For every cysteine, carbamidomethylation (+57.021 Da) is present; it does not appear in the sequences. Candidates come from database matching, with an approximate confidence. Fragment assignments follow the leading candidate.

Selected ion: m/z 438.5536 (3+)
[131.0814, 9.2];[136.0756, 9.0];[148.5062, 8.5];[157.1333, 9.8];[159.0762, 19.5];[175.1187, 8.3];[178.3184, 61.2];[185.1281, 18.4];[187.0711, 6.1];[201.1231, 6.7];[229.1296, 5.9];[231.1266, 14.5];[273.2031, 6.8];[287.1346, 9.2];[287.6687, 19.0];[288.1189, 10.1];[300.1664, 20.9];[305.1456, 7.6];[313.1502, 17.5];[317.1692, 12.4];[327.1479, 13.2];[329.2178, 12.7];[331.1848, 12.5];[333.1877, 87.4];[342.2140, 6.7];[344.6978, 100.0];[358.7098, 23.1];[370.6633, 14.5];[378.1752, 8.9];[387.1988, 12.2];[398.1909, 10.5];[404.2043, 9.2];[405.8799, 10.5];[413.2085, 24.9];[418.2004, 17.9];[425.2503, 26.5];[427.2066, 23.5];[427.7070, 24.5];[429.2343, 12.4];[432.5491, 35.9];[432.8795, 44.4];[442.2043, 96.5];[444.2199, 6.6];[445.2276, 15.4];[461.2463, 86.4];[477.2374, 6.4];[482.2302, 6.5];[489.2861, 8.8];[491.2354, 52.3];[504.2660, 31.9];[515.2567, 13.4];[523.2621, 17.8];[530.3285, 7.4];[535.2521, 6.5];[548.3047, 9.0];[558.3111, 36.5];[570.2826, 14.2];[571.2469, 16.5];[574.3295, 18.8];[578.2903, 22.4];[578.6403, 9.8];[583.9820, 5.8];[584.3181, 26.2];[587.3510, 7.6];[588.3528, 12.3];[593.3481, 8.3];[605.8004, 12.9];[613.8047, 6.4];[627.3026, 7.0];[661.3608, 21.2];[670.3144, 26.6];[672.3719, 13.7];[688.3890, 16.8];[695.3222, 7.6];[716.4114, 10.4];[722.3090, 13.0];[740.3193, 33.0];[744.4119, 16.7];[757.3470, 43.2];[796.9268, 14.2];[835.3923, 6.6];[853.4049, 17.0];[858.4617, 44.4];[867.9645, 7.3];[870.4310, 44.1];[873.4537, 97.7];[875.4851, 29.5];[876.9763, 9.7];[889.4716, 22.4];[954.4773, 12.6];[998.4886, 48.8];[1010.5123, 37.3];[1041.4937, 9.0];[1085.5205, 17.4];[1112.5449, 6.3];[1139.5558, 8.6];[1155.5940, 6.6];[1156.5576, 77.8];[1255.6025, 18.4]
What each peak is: 175.12 (y_1), 333.19 (y_3), 461.25 (y_4), 231.13 (y_4++), 574.33 (y_5), 287.67 (y_5++), 661.36 (y_6), 331.18 (y_6++), 889.47 (y_8), 578.29 (y_10++), 613.80 (y_11++), 317.17 (z_3), 445.23 (z_4), 558.31 (z_5), 744.41 (z_7), 873.45 (z_8), 1010.51 (z_9), 1139.56 (z_10), 570.28 (z_10++), 605.80 (z_11++), 159.08 (b_2), 288.12 (b_3), 327.15 (b_6++), 740.32 (b_7), 370.66 (b_7++), 853.40 (b_8), 427.21 (b_8++), 491.24 (b_9++), 305.15 (c_3), 442.20 (c_4), 571.25 (c_5), 670.31 (c_6), 757.35 (c_7), 870.43 (c_8), 998.49 (c_9), 1085.52 (c_10), 1156.56 (c_11), 229.13 (y_2-NH3), 444.22 (y_4-NH3), 722.31 (b_7-H2O), 835.39 (b_8-H2O), 418.20 (b_8-H2O++), 482.23 (b_9-H2O++), 131.08 (a_2), 432.55 (prec-H2O+++), 432.88 (prec-NH3+++), 201.12 (internal SL), 287.13 (internal QSA), 429.23 (internal EVSL), 427.71 (b_8++ iso1)
Likeliest peptide: SAEHEVSLQSAR
Estimated confidence: 99%
Formula: C53H88N18O21
Intensity explained: 63%
Backbone bonds with an ion: 11 of 11
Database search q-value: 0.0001
Precursor neutral mass: 1312.639 Da

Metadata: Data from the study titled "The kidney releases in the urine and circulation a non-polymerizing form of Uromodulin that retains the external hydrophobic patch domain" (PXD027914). Sample conditions: organism: Homo sapiens; method: Orbitrap Fusion Lumos, trypsin digest, EThcD. The protein sample was treated with trypsin for digestion. Fragmentation used: EThcD.